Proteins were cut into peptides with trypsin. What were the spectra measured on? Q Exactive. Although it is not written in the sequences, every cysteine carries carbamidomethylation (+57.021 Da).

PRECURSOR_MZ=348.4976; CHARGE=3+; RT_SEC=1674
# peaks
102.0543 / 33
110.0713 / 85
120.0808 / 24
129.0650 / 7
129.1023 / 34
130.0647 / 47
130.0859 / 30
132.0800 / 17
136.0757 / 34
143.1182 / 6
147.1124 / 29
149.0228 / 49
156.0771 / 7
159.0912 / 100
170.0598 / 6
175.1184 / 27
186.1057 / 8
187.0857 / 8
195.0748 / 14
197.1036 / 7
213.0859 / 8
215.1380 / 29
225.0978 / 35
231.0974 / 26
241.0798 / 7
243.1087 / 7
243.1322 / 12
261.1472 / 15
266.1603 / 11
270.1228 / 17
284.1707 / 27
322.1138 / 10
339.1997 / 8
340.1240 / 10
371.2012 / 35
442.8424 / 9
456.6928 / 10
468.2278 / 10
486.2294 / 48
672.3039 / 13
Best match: LEEWDSHK
P(correct): 99%
Theoretical neutral mass: 1042.4720 Da
Mass error: -1.0 ppm
Intensity explained: 63%
Bonds covered: 6 of 7
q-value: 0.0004
Protein match: HPr kinase/phosphorylase (hprK, A0AA87TH55)
Location: 242-249
Stretches of unproven order: L1-E2
Fragment matches: E immonium at 102.0543 | H immonium at 110.0713 | y1-H2O at 129.1023 | y1-NH3 at 130.0859 | y1 at 147.1124 | W immonium at 159.0912 | y3²⁺ at 186.1057 | int(SH-CO) at 197.1036 | a2 at 215.1380 | int(SH) at 225.0978 | b2 at 243.1322 | y2-H2O at 266.1603 | y2 at 284.1707 | int(DSH-H2O) at 322.1138 | int(DSH) at 340.1240 | y3 at 371.2012 | y7-H2O²⁺ at 456.6928 | y4-H2O at 468.2278 | y4 at 486.2294 | y5 at 672.3039